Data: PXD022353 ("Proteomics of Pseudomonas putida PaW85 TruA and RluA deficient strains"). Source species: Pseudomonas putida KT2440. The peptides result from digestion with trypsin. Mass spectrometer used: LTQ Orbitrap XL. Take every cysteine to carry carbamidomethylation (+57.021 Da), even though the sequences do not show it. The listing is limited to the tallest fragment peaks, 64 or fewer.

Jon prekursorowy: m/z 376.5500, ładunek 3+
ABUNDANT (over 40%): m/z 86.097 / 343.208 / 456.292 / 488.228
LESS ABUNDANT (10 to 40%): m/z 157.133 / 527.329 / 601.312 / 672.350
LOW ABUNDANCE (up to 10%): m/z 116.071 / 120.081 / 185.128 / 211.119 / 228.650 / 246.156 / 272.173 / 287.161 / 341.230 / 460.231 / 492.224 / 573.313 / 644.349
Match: MRAELALARP
Confidence: 99%
Intensity explained: 93%
Bond coverage: 6 of 9
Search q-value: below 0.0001
Species: Pseudomonas putida
What each peak is:
m/z 86.097: immonium L/I
m/z 116.071: y1
m/z 157.133: internal-LA-CO
m/z 185.128: internal-LA
m/z 228.650: y4(2+)
m/z 272.173: y2
m/z 341.230: internal-LAR
m/z 343.208: y3
m/z 456.292: y4
m/z 460.231: a4
m/z 488.228: b4
m/z 527.329: y5
m/z 601.312: b5
m/z 644.349: a6
m/z 672.350: b6